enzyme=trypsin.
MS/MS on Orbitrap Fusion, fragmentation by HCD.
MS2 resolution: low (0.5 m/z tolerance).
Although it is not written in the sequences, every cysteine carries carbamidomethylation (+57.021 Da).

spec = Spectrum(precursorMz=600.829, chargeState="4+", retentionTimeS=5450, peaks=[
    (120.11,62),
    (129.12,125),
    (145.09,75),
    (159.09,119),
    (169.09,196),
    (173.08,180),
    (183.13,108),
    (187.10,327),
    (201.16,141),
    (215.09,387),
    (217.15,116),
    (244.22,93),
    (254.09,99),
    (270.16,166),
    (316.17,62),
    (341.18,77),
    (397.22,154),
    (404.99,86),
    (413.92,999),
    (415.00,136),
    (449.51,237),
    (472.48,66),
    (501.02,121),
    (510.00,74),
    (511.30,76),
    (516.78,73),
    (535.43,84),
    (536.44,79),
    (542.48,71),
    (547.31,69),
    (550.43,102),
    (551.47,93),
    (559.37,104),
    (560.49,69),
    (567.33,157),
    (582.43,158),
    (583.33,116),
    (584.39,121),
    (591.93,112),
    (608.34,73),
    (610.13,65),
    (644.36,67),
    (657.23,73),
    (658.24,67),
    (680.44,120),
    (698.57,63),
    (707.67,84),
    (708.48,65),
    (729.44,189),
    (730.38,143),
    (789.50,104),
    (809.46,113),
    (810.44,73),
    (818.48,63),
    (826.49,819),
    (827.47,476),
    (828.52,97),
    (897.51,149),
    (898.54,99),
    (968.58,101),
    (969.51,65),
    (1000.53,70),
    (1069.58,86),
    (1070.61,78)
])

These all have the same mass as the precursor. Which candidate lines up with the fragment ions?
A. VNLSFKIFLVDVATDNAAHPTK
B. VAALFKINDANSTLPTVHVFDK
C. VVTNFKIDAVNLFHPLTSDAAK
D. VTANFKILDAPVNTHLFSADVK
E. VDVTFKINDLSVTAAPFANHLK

E, sequence VDVTFKINDLSVTAAPFANHLK.

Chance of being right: 0.99
Peak identities: [(397.22, "y3"), (511.30, "y4"), (582.43, "y5"), (729.44, "y6"), (826.49, "y7"), (413.92, "y7(2+)"), (897.51, "y8"), (449.51, "y8(2+)"), (968.58, "y9"), (1069.58, "y10"), (535.43, "y10(2+)"), (215.09, "b2"), (516.78, "b9(2+)"), (129.12, "y1-H2O"), (809.46, "y7-NH3"), (187.10, "a2"), (120.11, "immonium F"), (810.44, "y7-NH3 13C"), (827.47, "y7 13C"), (898.54, "y8 13C"), (969.51, "y9 13C")]